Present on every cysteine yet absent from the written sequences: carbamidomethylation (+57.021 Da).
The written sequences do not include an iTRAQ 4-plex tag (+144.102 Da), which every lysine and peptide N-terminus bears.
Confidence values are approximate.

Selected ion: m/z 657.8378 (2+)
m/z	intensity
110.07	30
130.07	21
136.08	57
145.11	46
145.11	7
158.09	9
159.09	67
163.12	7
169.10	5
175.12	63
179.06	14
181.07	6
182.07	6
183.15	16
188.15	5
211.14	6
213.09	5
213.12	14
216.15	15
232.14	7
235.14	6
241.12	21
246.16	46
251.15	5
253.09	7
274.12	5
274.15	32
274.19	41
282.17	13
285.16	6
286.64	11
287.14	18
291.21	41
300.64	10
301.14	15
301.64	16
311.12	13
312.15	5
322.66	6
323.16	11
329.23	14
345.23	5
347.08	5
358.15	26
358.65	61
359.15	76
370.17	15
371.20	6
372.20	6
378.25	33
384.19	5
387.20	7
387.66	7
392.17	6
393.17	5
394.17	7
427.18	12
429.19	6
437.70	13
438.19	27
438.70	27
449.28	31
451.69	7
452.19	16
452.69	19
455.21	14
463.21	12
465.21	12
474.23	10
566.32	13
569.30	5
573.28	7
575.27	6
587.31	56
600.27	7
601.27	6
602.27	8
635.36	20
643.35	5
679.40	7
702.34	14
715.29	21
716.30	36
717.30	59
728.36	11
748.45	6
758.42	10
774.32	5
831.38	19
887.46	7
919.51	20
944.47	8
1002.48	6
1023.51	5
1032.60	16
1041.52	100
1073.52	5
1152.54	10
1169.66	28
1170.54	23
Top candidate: EPIEDLSPDR (99%)
Mods: only the fixed ones; Chemical formula: C53[13C]3H91N14[15N]O21; Error: +1.9 ppm; Share of listed intensity explained: 27%; Cleavages seen: 8 of 9; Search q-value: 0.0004; Protein's organism: Mus musculus; Observed mass: 1313.661 Da; Order not fixed by the main ion series: P8-D9
Fragment matches: 145.11 tag ion, 158.09 y_1-NH3, 175.12 y_1, 246.16 a_1, 274.15 b_1, 285.16 y_5-H2O^2, 370.17 y_3-NH3, 371.20 b_2, 387.20 y_3, 455.21 internal PIED, 474.23 y_4, 569.30 y_5-H2O, 587.31 y_5, 702.34 y_6, 728.36 b_5, 831.38 y_7, 944.47 y_8, 1023.51 y_9-H2O, 1041.52 y_9

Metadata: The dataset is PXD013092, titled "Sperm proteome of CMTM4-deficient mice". The biological material was derived from Mus musculus. Sample details: material: sperm; itraq mix: Cmtm4 knockout and wild type. Digestion protease: trypsin. Acquired on Q Exactive.